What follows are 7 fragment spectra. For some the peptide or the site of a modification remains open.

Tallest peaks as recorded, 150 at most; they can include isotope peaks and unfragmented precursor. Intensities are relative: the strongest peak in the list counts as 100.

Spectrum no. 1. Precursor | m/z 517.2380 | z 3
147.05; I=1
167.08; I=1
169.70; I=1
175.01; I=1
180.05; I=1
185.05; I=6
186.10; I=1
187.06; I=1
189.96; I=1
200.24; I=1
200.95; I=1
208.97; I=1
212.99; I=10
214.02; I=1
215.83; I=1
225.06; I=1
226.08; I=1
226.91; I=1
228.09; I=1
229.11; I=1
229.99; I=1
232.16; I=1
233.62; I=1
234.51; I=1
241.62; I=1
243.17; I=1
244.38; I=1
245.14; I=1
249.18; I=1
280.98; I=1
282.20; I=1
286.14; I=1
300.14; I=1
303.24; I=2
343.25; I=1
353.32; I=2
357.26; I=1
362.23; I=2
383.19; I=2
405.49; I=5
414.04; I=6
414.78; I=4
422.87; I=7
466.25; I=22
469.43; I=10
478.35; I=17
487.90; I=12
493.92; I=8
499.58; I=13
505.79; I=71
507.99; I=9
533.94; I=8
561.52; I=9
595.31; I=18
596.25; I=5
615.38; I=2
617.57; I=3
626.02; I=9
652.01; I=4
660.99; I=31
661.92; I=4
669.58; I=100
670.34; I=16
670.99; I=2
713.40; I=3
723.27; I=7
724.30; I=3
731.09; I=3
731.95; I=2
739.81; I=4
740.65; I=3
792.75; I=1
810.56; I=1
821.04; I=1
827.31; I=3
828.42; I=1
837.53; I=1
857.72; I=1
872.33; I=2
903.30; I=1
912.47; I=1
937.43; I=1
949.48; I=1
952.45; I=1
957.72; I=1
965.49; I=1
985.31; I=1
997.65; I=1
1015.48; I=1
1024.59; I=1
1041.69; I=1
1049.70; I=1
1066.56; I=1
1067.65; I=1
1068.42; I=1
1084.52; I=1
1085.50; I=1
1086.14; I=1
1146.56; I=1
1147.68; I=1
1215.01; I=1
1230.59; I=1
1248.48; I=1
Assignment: (+26)-ADSERQNQEYQR (moderate, 70%) / something else (very low, 30%)
Matched peaks: 303.24 = y2+ | 466.25 = y3+ | 595.31 = y4+ | 723.27 = y5+ | 362.23 = y5++ | 561.52 = y8++ | 626.02 = y9++ | 669.58 = y10++ | 212.99 = b2+ | 713.40 = b6+ | 827.31 = b7+ | 414.04 = b7++ | 478.35 = b8++ | 469.43 = b8-H2O++ | 533.94 = b9-H2O++ | 615.38 = b10-H2O++ | 185.05 = a2+ | 596.25 = y4+ isotope | 724.30 = y5+ isotope | 828.42 = b7+ isotope

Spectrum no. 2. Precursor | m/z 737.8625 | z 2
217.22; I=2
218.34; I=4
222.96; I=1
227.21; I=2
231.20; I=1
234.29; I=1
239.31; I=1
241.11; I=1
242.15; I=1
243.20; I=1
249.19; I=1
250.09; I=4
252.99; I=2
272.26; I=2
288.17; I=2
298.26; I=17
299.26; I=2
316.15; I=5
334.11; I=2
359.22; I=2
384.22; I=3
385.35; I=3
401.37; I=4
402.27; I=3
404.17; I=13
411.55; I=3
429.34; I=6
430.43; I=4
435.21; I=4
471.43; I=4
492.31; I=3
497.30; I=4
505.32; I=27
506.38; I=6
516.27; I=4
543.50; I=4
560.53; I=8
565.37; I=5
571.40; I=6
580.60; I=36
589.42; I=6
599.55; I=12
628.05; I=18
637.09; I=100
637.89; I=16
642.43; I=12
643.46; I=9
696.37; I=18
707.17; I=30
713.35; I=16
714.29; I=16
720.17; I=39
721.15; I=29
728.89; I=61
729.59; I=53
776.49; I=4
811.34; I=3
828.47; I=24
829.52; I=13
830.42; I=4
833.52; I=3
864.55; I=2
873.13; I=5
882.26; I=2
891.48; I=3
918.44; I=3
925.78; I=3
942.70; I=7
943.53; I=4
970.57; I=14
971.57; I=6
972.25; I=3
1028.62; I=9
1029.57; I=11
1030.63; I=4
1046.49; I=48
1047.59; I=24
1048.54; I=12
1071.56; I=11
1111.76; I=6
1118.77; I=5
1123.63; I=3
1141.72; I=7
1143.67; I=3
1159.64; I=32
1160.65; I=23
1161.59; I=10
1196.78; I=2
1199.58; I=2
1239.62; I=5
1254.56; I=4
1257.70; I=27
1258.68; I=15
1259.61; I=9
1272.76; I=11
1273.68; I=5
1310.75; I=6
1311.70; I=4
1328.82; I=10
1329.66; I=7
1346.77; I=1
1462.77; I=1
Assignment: TTIIW(diox)DAHTGEAK (high, 90%)
Chemical formula: C64H99N17O23; Share of listed intensity explained: 62%; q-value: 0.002; Residues the ladder does not order: G10-E11
Matched peaks: 218.34 = y2+ | 404.17 = y4+ | 505.32 = y5+ | 642.43 = y6+ | 713.35 = y7+ | 828.47 = y8+ | 1046.49 = y9+ | 1159.64 = y10+ | 580.60 = y10++ | 1272.76 = y11+ | 637.09 = y11++ | 316.15 = b3+ | 429.34 = b4+ | 833.52 = b7+ | 970.57 = b8+ | 1071.56 = b9+ | 1257.70 = b11+ | 1328.82 = b12+ | 696.37 = y7-NH3+ | 811.34 = y8-NH3+ | 1028.62 = y9-H2O+ | 1029.57 = y9-NH3+ | 628.05 = y11-H2O++ | 298.26 = b3-H2O+ | 1239.62 = b11-H2O+ | 1310.75 = b12-H2O+ | 401.37 = a4+ | 728.89 = precursor-H2O++ | 506.38 = y5+ isotope | 829.52 = y8+ isotope | 971.57 = b8+ isotope | 1030.63 = y9-NH3+ isotope | 1047.59 = y9+ isotope | 1160.65 = y10+ isotope | 1258.68 = b11+ isotope | 1273.68 = y11+ isotope | 1311.70 = b12-H2O+ isotope | 1329.66 = b12+ isotope

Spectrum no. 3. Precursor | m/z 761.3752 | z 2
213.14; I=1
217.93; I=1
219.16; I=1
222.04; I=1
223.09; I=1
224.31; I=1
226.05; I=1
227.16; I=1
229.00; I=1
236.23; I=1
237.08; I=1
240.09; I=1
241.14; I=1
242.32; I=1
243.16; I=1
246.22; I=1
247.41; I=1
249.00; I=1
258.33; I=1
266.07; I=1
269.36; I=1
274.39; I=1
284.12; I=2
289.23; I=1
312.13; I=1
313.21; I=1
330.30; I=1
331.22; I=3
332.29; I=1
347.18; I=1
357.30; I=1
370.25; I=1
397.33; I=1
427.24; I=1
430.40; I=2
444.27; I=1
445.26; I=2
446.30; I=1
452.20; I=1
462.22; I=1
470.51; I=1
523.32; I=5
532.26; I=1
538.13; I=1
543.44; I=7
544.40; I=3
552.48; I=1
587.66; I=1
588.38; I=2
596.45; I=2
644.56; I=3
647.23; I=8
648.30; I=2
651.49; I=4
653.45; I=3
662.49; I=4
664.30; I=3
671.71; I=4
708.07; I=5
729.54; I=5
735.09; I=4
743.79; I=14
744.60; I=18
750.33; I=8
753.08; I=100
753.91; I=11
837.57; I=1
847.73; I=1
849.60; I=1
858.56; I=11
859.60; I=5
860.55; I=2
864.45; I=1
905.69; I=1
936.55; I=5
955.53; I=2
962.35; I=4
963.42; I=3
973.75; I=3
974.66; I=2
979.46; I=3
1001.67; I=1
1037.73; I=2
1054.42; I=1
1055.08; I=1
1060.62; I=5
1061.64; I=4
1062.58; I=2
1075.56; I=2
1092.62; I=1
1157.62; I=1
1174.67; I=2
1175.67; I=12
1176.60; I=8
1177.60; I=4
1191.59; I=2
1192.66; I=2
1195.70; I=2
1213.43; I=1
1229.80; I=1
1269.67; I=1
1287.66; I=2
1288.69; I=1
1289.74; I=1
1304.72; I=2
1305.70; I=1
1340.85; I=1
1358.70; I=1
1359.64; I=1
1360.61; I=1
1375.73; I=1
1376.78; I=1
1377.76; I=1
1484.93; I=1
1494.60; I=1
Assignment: W(diox)KDSDEADLVLAK (high, 90%)
Chemical formula: C66H104N16O25; Share of listed intensity explained: 29%; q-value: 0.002; Species: Homo sapiens; Residues the ladder does not order: W1-K2, S4-D5, A7-D8, L11-K13
Matched peaks: 331.22 = y3+ | 430.40 = y4+ | 543.44 = y5+ | 729.54 = y7+ | 858.56 = y8+ | 1060.62 = y10+ | 1175.67 = y11+ | 588.38 = y11++ | 664.30 = b5+ | 979.46 = b8+ | 1191.59 = b10+ | 445.26 = b3-NH3+ | 647.23 = b5-NH3+ | 962.35 = b8-NH3+ | 1174.67 = b10-NH3+ | 1287.66 = b11-NH3+ | 544.40 = y5+ isotope | 648.30 = b5-NH3+ isotope | 859.60 = y8+ isotope | 963.42 = b8-NH3+ isotope | 1061.64 = y10+ isotope | 1176.60 = y11+ isotope | 1192.66 = b10+ isotope | 1288.69 = b11-NH3+ isotope

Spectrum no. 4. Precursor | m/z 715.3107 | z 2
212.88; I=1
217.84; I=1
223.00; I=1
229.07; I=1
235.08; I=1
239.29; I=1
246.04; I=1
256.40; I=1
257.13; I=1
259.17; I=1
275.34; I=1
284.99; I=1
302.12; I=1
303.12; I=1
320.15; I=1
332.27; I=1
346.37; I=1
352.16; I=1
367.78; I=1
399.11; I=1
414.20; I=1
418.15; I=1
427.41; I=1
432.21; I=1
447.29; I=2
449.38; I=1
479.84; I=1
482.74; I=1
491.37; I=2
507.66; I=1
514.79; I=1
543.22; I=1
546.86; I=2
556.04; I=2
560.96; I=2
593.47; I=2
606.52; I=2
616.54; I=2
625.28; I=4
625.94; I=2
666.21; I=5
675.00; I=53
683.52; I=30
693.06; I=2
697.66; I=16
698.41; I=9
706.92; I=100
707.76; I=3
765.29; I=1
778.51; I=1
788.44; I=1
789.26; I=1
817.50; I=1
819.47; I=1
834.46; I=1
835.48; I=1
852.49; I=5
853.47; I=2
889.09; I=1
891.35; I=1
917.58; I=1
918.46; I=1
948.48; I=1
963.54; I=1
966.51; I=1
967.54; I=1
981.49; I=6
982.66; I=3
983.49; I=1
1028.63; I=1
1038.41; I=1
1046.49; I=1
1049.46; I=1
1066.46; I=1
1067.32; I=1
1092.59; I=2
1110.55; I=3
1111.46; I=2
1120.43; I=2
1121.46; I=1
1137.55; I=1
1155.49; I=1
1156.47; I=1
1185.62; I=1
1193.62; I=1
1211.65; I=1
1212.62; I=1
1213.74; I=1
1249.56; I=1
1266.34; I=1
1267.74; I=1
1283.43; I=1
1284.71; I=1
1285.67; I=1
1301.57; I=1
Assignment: W(diox)TEEEM(ox)ETAKK (high, 90%)
Chemical formula: C59H92N14O25S; Share of listed intensity explained: 8%; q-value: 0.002; Species: Homo sapiens; Residues the ladder does not order: W1-T2, E5-K11
Matched peaks: 852.49 = y7+ | 981.49 = y8+ | 491.37 = y8++ | 1110.55 = y9+ | 556.04 = y9++ | 546.86 = y9-H2O++ | 853.47 = y7+ isotope | 982.66 = y8+ isotope | 1111.46 = y9+ isotope

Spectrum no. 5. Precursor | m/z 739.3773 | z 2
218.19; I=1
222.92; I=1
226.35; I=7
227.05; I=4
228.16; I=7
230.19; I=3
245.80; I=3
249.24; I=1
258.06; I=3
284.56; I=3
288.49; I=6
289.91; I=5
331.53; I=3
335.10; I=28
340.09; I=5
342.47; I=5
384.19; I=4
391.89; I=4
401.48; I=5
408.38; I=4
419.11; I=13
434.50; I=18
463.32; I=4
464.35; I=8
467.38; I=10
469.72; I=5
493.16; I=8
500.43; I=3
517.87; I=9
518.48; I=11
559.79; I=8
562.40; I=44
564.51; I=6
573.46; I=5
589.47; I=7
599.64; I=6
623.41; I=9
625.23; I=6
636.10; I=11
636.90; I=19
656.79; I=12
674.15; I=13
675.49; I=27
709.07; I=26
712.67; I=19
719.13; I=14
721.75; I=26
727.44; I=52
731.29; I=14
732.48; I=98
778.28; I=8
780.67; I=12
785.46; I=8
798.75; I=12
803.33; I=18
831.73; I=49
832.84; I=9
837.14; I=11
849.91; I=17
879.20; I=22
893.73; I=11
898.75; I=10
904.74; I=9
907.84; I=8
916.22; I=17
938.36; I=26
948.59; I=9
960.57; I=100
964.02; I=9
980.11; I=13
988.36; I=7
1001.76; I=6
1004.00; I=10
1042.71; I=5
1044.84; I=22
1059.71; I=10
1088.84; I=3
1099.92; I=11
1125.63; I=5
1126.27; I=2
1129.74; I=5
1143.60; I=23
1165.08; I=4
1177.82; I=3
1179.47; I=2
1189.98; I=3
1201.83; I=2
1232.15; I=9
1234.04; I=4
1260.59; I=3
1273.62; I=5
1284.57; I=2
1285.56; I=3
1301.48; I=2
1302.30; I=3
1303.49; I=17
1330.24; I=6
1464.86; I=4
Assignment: LDW(kyn)VEVGLQVC(cam)R (high, 85%) / something else (very low, 15%)
Chemical formula: C64H104N18O20S; Share of listed intensity explained: 45%; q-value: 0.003; Species: Homo sapiens; Residues the ladder does not order: L1-W3
Matched peaks: 335.10 = y2+ | 434.50 = y3+ | 562.40 = y4+ | 675.49 = y5+ | 732.48 = y6+ | 831.73 = y7+ | 960.57 = y8+ | 1059.71 = y9+ | 419.11 = b3+ | 518.48 = b4+ | 803.33 = b7+ | 1044.84 = b9+ | 1143.60 = b10+ | 1303.49 = b11+ | 1042.71 = y9-NH3+ | 500.43 = b4-H2O+ | 785.46 = b7-H2O+ | 1125.63 = b10-H2O+ | 1285.56 = b11-H2O+ | 731.29 = precursor-NH3++ | 832.84 = y7+ isotope

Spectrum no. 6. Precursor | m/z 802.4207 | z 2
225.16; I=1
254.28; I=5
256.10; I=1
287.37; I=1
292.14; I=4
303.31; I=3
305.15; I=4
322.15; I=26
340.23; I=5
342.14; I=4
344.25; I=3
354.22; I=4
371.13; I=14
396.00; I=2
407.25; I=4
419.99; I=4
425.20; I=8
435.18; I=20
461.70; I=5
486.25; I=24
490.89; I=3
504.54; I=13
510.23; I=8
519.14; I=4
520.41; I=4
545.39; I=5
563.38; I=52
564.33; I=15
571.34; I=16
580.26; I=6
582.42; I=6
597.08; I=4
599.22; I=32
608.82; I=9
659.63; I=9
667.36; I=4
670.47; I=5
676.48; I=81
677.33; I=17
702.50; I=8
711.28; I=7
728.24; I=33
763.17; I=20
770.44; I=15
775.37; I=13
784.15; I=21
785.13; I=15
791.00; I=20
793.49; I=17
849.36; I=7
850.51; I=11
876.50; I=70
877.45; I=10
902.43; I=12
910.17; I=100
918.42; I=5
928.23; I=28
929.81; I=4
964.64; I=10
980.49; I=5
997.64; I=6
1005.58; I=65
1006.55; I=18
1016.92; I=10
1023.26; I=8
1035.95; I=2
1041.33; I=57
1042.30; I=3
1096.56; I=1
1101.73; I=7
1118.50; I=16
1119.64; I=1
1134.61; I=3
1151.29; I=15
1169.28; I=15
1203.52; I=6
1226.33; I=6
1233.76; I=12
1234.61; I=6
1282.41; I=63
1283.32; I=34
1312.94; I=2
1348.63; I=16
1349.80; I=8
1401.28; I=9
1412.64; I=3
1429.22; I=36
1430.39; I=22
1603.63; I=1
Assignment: (+26)-TQDDIETVLQLFR (high, 90%)
Share of listed intensity explained: 61%; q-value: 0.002; Species: Homo sapiens; Residues the ladder does not order: T1-Q2, F12-R13
Matched peaks: 322.15 = y2+ | 435.18 = y3+ | 563.38 = y4+ | 676.48 = y5+ | 775.37 = y6+ | 876.50 = y7+ | 1005.58 = y8+ | 1118.50 = y9+ | 1233.76 = y10+ | 1348.63 = y11+ | 256.10 = b2+ | 371.13 = b3+ | 486.25 = b4+ | 599.22 = b5+ | 728.24 = b6+ | 928.23 = b8+ | 1041.33 = b9+ | 1169.28 = b10+ | 1282.41 = b11+ | 305.15 = y2-NH3+ | 545.39 = y4-H2O+ | 354.22 = b3-NH3+ | 711.28 = b6-NH3+ | 1412.64 = b12-NH3+ | 571.34 = a5+ | 793.49 = precursor-H2O++ | 564.33 = y4+ isotope | 677.33 = y5+ isotope | 877.45 = y7+ isotope | 1006.55 = y8+ isotope | 1042.30 = b9+ isotope | 1119.64 = y9+ isotope | 1234.61 = y10+ isotope | 1283.32 = b11+ isotope | 1349.80 = y11+ isotope

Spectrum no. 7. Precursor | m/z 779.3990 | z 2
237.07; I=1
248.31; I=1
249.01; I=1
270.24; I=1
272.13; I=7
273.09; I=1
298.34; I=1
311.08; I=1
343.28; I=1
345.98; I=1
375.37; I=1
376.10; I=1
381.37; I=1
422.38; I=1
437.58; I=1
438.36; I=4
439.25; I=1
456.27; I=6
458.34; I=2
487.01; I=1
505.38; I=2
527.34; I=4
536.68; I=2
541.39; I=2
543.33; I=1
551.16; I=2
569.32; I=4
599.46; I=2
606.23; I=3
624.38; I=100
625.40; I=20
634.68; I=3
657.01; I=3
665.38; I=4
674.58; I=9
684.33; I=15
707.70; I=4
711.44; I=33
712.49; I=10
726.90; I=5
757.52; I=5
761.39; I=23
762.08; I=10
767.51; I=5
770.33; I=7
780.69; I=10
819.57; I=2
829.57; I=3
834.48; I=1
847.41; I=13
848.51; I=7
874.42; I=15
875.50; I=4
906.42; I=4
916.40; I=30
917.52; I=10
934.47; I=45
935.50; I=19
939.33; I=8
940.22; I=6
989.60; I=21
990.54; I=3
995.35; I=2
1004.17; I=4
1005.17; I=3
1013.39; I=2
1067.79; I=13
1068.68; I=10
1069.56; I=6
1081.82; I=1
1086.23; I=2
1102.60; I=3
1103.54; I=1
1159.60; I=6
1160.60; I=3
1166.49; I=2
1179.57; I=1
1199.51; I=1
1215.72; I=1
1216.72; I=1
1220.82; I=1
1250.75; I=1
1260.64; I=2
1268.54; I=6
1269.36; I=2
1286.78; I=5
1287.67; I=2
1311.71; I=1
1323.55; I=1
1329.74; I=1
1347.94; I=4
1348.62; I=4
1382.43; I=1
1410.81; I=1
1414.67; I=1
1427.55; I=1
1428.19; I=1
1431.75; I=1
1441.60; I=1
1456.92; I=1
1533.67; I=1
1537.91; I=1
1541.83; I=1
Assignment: (+26)-ALSTGLDYSPPSAPR (high, 85%) / something else (very low, 15%)
Share of listed intensity explained: 70%; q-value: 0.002; Species: Homo sapiens; Residues the ladder does not order: A1-L2, S3-T4, P11-A13, P14-R15
Matched peaks: 272.13 = y2+ | 527.34 = y5+ | 624.38 = y6+ | 711.44 = y7+ | 874.42 = y8+ | 989.60 = y9+ | 1102.60 = y10+ | 1159.60 = y11+ | 674.58 = y13++ | 456.27 = b5+ | 569.32 = b6+ | 684.33 = b7+ | 847.41 = b8+ | 934.47 = b9+ | 1286.78 = b13+ | 665.38 = y13-H2O++ | 829.57 = b8-H2O+ | 916.40 = b9-H2O+ | 1268.54 = b13-H2O+ | 541.39 = a6+ | 906.42 = a9+ | 770.33 = precursor-H2O++ | 625.40 = y6+ isotope | 712.49 = y7+ isotope | 848.51 = b8+ isotope | 875.50 = y8+ isotope | 917.52 = b9-H2O+ isotope | 935.50 = b9+ isotope | 990.54 = y9+ isotope | 1103.54 = y10+ isotope | 1160.60 = y11+ isotope | 1269.36 = b13-H2O+ isotope | 1287.67 = b13+ isotope

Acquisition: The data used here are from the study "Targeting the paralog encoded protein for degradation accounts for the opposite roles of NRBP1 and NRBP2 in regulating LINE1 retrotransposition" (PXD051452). Taxon: Homo sapiens. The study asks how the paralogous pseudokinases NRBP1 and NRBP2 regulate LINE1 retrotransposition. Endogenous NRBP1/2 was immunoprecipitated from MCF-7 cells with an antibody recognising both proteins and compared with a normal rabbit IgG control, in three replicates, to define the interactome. Cleaved with trypsin. Fragment tolerance: 0.5 m/z.